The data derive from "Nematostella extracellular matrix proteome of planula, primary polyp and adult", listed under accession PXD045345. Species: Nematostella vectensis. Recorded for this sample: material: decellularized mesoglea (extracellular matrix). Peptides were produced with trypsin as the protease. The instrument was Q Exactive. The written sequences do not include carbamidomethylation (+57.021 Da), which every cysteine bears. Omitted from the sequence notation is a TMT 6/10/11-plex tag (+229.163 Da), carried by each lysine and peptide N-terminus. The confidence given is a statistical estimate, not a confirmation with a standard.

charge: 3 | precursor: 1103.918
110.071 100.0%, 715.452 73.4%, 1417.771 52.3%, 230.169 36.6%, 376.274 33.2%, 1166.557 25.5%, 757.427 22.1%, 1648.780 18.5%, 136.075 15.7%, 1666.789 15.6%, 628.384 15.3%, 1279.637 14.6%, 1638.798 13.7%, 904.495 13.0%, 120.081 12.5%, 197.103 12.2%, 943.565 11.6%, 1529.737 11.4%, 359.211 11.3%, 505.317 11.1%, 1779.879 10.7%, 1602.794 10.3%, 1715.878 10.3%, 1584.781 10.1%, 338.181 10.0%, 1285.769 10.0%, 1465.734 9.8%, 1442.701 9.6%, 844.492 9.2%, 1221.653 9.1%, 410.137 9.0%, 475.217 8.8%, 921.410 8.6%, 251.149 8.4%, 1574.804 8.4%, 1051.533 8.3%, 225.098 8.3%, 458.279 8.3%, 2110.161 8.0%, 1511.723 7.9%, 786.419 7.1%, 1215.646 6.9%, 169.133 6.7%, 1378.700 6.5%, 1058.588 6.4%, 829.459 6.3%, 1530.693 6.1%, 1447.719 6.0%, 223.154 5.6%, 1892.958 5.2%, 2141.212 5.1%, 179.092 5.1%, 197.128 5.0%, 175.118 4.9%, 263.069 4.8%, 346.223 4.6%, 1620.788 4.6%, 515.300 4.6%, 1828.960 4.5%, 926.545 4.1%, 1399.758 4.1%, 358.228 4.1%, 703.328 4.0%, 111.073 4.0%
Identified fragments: 376.27 y1 +K, 505.32 y2 +E, 715.45 y4 +PL, 358.23 y4^2+, 844.49 y5 +E, 943.57 y6 +V, 1058.59 y7 +D, 1221.65 y8 +Y, 1417.77 y10 +PV, 359.21 b1 +E, 458.28 b2 +V, 515.30 b3 +G, 628.38 b4 +I, 757.43 b5 +E, 904.50 b6 +F, 1051.53 b7 +M[Oxidation], 1166.56 b8 +D, 1279.64 b9 +L, 1442.70 b10 +Y, 1529.74 b11 +S, 1666.79 b12 +H, 1779.88 b13 +L, 1892.96 b14 +I, 926.55 y6-NH3, 1399.76 y10-H2O, 1215.65 b9-CH4SO, 1378.70 b10-CH4SO, 1465.73 b11-CH4SO, 1511.72 b11-H2O, 1602.79 b12-CH4SO, 1648.78 b12-H2O, 1715.88 b13-CH4SO, 1828.96 b14-CH4SO, 1638.80 a12, 169.13 PV-CO internal, 197.10 SH-CO internal, 197.13 PV internal, 223.15 HL-CO internal, 225.10 SH internal, 251.15 HL internal, 263.07 M[Oxidation]D internal, 338.18 SHL internal, 410.14 FM[Oxidation]D internal, 475.22 PVYD internal, 703.33 PVYDVE internal, 110.07 imm(H), 120.08 imm(F), 136.08 imm(Y), 230.17 intact tag, 111.07 imm(H) iso1
Ranked matches: {"EVGIEFM[Oxidation]DLYSHLIPVYDVEPLEK": 0.99}
Modifications: oxidation on M7; Source protein: MPN domain-containing protein (NEMVEDRAFT_v1g185061, A7S335); Organism: Nematostella vectensis; Stretches of unproven order: P15-V16, P21-L22